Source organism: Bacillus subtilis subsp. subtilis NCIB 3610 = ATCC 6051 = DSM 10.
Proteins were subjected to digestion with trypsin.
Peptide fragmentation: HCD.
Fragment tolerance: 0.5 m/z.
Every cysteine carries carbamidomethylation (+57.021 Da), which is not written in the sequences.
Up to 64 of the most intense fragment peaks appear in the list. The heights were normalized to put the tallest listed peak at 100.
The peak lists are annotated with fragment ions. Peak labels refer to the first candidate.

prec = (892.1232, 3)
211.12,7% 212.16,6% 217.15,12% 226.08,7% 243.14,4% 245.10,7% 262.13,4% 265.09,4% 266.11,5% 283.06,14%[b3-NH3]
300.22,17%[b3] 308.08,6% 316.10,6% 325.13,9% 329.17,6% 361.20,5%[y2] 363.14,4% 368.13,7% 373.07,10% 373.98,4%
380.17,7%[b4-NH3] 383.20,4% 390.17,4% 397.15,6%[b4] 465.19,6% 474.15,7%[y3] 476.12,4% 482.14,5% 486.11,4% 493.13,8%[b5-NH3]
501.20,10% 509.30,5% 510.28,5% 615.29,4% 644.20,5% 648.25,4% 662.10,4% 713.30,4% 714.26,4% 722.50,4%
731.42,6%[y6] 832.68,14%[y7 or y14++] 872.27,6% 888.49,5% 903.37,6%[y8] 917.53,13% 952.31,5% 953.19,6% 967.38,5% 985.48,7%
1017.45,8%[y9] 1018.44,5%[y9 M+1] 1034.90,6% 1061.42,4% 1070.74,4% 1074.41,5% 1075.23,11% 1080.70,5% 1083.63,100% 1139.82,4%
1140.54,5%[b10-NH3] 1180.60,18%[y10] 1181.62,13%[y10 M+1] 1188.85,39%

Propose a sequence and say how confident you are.
- GQNPLPFQQFSHIYNATSGILWR 0.99

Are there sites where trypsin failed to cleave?
No missed cleavages.

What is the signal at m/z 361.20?
The signal at m/z 361.20 corresponds to y2, namely the last 2 residues (WR), charge 1+.

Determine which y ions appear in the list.
y2, y3, y6, y8, y9 and y10.